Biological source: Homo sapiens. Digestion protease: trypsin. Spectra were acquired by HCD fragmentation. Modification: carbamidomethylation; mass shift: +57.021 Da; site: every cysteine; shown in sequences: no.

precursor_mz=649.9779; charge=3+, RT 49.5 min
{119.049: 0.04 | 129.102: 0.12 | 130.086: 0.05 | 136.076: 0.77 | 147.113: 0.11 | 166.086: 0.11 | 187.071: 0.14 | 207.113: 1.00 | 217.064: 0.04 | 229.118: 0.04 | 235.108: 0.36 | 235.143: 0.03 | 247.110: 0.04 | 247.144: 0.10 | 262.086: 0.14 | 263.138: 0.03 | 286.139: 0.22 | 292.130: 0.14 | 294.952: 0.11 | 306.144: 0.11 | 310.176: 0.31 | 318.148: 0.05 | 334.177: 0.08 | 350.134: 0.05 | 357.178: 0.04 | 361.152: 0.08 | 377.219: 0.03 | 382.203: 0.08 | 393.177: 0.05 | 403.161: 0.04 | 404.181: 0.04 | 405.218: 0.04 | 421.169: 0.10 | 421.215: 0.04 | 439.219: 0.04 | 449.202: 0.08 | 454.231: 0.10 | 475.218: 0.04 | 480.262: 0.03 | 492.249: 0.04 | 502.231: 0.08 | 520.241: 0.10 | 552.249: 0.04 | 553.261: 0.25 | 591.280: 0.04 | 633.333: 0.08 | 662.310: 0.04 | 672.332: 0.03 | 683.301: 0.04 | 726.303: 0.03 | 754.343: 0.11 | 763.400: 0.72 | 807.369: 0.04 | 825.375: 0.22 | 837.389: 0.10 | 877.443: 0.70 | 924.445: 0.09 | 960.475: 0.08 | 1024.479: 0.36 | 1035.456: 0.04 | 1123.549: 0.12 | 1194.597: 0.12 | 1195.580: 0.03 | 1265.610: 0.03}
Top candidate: AYGEVYAAVM(ox)NPINEYK, probability 99%
Modified residues: oxidation on M10; Elemental formula: C88H130N20O28S; Calculated mass: 1946.9084 Da; Error: +1.8 ppm; Bonds covered: 14 of 16; Precursor neutral mass: 1946.912 Da; Residues whose order the peaks leave open: A1-Y2, P12-I13
Assigned peaks:
mz,ion
129.102,y1-18
130.086,y1-17
136.076,Y immonium
147.113,y1
187.071,int GE
207.113,a2
229.118,int EV
235.108,b2
235.143,int VY-28
247.110,int VM(ox)
262.086,int M(ox)N
263.138,int VY
286.139,int GEV
292.130,b3
306.144,int YAA
310.176,y2
318.148,int AVM(ox)
334.177,int VYA
350.134,int YGE
357.178,int INE
361.152,int VM(ox)N
382.203,y6(2+)
393.177,a4
403.161,b4-18
421.169,b4
439.219,y3
449.202,int YGEV
454.231,int PINE
492.249,a5
502.231,b5-18
520.241,b5
553.261,y4
683.301,b6
754.343,b7
763.400,y6
807.369,b8-18
825.375,b8
877.443,y7
924.445,b9
960.475,y8-64
1024.479,y8
1123.549,y9
1265.610,y11